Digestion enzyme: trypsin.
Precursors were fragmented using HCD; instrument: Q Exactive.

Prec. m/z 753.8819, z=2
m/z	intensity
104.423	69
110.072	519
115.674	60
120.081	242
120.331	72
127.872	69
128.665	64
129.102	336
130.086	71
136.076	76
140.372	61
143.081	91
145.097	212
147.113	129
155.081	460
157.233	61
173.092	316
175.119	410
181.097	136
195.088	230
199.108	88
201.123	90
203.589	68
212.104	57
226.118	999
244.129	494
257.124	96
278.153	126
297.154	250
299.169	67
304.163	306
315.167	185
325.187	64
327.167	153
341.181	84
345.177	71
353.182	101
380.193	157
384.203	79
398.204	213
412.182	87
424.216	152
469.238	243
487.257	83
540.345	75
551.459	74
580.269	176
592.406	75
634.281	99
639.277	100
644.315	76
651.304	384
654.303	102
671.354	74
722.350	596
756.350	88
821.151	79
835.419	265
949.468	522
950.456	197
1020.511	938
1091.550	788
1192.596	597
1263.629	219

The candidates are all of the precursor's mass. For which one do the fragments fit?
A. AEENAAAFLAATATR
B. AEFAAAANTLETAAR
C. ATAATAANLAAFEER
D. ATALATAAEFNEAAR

C, namely ATAATAANLAAFEER.

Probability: 99%
Assigned peaks:
226.118 b3-H2O
1020.511 y9
1091.550 y10
1192.596 y11
722.350 y6
949.468 y8
244.129 b3
155.081 b2-H2O
175.119 y1
651.304 y5
173.092 b2
304.163 y2
835.419 y7
297.154 b4-H2O
469.238 b6-H2O
120.081 imm(F)
1263.629 y12
398.204 b5-H2O
145.097 a2
315.167 b4
580.269 y4
634.281 y5-NH3
257.124 internal AAN
143.081 internal AA
487.257 b6
345.177 internal TAAT
299.169 internal ANL